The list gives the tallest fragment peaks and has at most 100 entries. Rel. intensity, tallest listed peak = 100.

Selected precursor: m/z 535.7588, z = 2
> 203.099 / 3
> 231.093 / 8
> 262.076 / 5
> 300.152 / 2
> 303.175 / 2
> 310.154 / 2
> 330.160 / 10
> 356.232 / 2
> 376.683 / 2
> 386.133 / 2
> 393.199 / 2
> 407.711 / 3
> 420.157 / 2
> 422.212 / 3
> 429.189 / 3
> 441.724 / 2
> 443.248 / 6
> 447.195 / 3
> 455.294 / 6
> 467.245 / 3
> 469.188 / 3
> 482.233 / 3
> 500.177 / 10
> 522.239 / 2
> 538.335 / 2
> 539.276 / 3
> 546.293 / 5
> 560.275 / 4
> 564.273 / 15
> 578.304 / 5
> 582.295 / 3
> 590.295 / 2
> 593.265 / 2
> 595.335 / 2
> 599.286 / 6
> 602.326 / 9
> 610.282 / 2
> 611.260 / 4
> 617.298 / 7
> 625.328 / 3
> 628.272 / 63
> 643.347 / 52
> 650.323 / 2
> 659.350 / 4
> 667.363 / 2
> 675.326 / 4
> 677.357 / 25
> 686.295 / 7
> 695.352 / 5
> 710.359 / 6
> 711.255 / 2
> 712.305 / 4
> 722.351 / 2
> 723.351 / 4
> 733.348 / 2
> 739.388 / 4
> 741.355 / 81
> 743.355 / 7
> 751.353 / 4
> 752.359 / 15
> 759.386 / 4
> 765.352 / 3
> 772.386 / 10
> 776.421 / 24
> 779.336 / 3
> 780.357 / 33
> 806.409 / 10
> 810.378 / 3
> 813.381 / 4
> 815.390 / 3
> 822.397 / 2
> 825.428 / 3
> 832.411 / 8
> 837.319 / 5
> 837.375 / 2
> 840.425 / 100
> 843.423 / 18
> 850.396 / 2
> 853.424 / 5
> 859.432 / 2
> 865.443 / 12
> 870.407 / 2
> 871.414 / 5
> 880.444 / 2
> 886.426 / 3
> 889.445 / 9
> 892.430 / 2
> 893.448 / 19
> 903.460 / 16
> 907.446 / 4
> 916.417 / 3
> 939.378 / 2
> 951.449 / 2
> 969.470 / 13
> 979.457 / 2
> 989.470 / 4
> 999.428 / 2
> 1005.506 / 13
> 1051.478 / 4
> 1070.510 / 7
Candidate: TEVLKNM[Oxidation]GY, probability 99%
Modified residues: oxidation on M7; Theoretical neutral mass: 1069.5114 Da; Explained intensity: 50%; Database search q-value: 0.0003; Stretches of unproven order: none
Peak annotations: 203.099 = a2, 231.093 = b2, 330.160 = b3, 356.232 = internal-LKN, 386.133 = y3, 407.711 = b7-H2O(2+), 443.248 = b4, 447.195 = internal-KNM[Oxidation]G, 455.294 = internal-VLKN, 500.177 = y4, 564.273 = y5-CH4SO, 611.260 = y5-NH3, 628.272 = y5, 667.363 = b6-H2O, 677.357 = y6-CH4SO, 741.355 = y6, 776.421 = y7-CH4SO, 815.390 = b7-NH3, 832.411 = b7, 840.425 = y7, 871.414 = b8-H2O, 889.445 = b8, 951.449 = y8-H2O, 969.470 = y8, 1070.510 = p

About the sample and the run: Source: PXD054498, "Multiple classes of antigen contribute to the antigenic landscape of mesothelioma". Sample source (organism): Homo sapiens. Prep note: protease digestion skipped. Spectra from Bruker Daltonics timsTOF series.